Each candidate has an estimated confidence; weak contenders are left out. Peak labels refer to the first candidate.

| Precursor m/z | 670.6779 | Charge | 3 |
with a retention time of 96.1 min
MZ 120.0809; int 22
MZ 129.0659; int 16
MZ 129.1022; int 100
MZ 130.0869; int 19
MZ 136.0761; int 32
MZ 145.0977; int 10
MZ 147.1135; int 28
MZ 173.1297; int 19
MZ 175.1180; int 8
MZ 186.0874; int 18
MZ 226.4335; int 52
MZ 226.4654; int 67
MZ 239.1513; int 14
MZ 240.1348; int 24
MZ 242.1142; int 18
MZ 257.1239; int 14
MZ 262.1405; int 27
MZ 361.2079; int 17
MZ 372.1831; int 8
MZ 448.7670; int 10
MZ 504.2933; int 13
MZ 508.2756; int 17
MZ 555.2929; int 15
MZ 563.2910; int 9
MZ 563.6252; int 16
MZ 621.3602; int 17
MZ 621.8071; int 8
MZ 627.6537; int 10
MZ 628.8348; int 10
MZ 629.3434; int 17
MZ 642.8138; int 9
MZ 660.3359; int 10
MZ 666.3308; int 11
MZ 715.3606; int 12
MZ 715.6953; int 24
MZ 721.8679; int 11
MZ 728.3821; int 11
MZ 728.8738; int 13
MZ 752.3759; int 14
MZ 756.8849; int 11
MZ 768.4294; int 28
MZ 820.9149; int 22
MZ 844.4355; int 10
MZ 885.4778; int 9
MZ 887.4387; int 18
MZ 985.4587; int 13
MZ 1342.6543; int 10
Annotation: 147.1135 y1+ +K; 262.1405 y2+ +D; 361.2079 y3+ +V; 508.2756 y4+ +F; 621.3602 y5+ +L; 768.4294 y6+ +F; 448.7670 y7++ +K; 1342.6543 y11+; 728.3821 y12++ +L; 820.9149 y14++ +GQ; 242.1142 b2+ +[Acetyl]-AQ; 555.2929 b5+ +KGQ; 985.4587 b9+; 621.8071 b11++ +EK; 129.1022 y1-H2O+; 130.0869 y1-NH3+; 120.0809 immonium F
Best match: [Acetyl]-AQKGQLSDDEKFLFVDK (confidence 99%)
Modified residues: acetylation on the N-terminus
Molecular formula: C90H140N22O30
Mass error: +0.6 ppm
Intensity explained: 43%
Bond coverage: 12 of 16
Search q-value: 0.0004
From protein: Myosin-11 (MYH11, P35749)
Stretches of unproven order: A1-Q2, G4-Q5, S7-D9

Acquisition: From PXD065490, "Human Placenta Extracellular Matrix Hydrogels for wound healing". The sample derives from Homo sapiens. Sample conditions: material: decellularized placental extracellular matrix. The enzyme used for digestion was trypsin. Measurements were performed with Orbitrap Exploris 480 as the instrument.